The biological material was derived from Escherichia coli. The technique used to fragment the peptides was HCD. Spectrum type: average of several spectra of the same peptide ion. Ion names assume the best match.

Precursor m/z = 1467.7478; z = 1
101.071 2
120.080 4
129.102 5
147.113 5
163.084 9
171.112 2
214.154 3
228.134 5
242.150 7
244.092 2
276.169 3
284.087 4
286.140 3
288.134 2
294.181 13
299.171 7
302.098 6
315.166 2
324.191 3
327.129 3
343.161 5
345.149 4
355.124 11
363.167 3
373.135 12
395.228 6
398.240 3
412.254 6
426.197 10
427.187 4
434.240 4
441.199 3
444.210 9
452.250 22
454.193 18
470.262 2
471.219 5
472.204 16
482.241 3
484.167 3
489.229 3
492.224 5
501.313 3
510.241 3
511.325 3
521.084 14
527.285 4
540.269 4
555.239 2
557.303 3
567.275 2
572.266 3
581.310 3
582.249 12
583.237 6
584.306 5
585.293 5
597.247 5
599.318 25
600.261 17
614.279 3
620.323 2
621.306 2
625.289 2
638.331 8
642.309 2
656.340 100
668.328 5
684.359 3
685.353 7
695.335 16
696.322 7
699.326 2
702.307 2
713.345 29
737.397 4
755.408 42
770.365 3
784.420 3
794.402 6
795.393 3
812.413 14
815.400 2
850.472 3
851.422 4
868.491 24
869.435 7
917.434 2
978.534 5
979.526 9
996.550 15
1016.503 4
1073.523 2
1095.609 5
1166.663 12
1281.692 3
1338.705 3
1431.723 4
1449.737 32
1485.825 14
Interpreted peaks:
imm(Q)	101.071
imm(F)	120.080
y1-H2O	129.102
y1	147.113
int(AV)	171.112
int(QL-CO)	214.154
int(VQ)	228.134
int(QL)	242.150
int(GDA)	244.092
y2-H2O	276.169
int(DAV)	286.140
y2	294.181
int(AVQ)	299.171
b3	302.098
int(GDAV)	343.161
int(GFGT)	363.167
b4	373.135
y3	395.228
int(QLVG)	398.240
int(AVQL)	412.254
y4-H2O	434.240
a5	444.210
y4	452.250
b5	472.204
a6	572.266
y5	599.318
b6	600.261
y6	656.340
a7	685.353
b7-H2O	695.335
b7-NH3	696.322
b7	713.345
y7-H2O	737.397
y7	755.408
a8	784.420
b8-H2O	794.402
b8-NH3	795.393
b8	812.413
b9-H2O	851.422
y8	868.491
b9	869.435
y9-H2O	978.534
y9-NH3	979.526
y9	996.550
b10	1016.503
b11	1073.523
y10	1095.609
y11	1166.663
y12	1281.692
y13	1338.705
precursor-H2O	1449.737
Putative peptide: EGDAVQLVGFGTFK (prob. 99%)
PTMs: none
Elemental formula: C67H102N16O21
Calculated mass: 1466.7405 Da
Share of listed intensity explained: 71%
Backbone bonds with an ion: 13 of 13
Stretches of unproven order: none